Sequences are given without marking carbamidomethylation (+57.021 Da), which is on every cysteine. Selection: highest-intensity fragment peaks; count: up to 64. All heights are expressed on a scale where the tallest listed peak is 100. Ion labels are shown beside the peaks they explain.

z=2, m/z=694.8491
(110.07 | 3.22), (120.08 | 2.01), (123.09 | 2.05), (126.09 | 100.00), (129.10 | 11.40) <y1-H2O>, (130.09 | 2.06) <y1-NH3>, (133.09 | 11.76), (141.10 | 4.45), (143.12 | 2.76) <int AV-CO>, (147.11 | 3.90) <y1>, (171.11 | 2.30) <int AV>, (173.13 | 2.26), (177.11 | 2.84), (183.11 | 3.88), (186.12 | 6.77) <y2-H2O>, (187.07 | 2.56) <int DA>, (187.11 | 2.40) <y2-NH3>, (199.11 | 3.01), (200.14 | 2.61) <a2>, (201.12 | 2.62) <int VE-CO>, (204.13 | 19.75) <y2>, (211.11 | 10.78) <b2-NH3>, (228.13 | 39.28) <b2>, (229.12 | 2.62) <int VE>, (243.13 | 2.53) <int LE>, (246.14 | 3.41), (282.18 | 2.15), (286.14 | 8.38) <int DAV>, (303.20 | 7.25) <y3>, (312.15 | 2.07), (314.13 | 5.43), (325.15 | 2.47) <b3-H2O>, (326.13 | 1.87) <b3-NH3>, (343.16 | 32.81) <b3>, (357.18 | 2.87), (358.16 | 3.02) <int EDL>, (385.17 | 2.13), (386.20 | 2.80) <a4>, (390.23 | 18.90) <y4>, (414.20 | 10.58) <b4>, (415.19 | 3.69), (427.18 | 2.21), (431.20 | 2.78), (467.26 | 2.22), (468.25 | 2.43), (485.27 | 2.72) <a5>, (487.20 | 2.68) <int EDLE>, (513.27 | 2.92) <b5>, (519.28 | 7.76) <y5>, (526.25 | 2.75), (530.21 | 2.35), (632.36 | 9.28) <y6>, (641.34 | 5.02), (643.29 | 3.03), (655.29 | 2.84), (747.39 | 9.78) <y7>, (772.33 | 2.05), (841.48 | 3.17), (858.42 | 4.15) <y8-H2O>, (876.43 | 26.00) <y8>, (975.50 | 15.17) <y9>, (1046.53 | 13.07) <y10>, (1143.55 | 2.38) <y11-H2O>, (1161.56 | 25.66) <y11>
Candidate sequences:
* (ac)-GKDAVEDLESVGK, 0.95
Formula: C58H97N15O24; Error: +0.4 ppm; Intensity explained: 63%; Source protein: Dermcidin (DCD, P81605); Protein positions: 84-96; Organism: Homo sapiens

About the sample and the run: Organism of origin: Homo sapiens. Fragmentation was carried out by HCD.